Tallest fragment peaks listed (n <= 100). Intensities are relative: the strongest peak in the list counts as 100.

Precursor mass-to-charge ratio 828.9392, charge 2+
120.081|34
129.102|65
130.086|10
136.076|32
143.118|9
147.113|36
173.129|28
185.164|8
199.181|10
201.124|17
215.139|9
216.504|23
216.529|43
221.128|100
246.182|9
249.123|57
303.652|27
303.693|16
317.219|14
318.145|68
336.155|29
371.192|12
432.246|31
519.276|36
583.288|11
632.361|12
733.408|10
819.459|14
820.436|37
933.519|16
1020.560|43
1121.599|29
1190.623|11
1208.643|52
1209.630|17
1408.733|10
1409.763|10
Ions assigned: 221.128 is a2, 318.145 is b3-H2O, 129.102 is y1-H2O, 249.123 is b2, 1208.643 is y12, 1020.560 is y10, 820.436 is y8, 147.113 is y1, 519.276 is y5, 120.081 is F immonium, 432.246 is y4, 1121.599 is y11, 336.155 is b3, 173.129 is int SL-CO, 201.124 is int SL, 933.519 is y9, 317.219 is y3, 632.361 is y6, 1190.623 is y12-H2O, 733.408 is y7, 1408.733 is y14, 130.086 is y1-NH3, 215.139 is int TI, 246.182 is y2
Shortlist:
1. TFSLSTSLSTISN(+0.98)AVK - 0.99
Modified residues: deamidation on N13
Molecular formula: C72H121N17O27
Monoisotopic mass: 1655.8618 Da
Share of listed intensity explained: 77%
Cleavages seen: 14 of 15
From protein: Phosphoenolpyruvate carboxylase (ppc, Q8DV10)

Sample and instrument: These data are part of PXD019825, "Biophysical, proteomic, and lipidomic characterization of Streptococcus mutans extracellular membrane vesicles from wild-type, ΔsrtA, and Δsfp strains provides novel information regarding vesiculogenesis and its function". Sampled organism(s): Streptococcus mutans serotype C. Conditions of this sample: material: cytoplasmic membrane; medium: Terleckyj defined medium; genotype: wild type. Proteins were proteolysed with trypsin. Analysis was carried out on Q Exactive HF.